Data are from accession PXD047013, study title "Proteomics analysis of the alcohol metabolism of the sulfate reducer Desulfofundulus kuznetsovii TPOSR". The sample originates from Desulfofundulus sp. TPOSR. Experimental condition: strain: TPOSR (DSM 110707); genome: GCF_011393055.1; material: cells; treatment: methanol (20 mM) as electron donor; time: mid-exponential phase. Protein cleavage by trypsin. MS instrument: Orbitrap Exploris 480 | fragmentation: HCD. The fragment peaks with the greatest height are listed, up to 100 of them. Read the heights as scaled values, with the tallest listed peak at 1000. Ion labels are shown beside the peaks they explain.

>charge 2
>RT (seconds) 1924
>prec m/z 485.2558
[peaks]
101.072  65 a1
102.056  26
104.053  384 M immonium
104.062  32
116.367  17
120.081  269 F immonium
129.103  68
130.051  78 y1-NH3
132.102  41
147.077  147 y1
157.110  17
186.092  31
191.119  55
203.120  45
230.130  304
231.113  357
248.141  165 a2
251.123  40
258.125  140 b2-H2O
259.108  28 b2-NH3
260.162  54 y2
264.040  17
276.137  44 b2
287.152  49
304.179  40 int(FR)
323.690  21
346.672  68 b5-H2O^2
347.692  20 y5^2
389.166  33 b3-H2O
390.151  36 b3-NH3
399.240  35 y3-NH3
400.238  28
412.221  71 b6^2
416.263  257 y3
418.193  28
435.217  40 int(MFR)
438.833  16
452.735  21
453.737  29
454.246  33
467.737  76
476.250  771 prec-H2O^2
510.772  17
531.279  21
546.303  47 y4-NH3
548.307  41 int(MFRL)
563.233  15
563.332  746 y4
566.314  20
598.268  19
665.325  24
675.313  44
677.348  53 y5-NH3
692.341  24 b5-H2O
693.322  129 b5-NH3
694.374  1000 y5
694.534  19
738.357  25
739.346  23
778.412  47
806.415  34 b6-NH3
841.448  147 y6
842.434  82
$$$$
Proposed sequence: QFMFRLQ, very strong, 99%
Modifications: none
Chemical formula: C45H68N12O10S
Explained intensity: 74%
Bonds covered: 6 of 6
Observed mass: 968.497 Da
Specificity: one end was not made by the enzyme
Order not fixed by the main ion series: none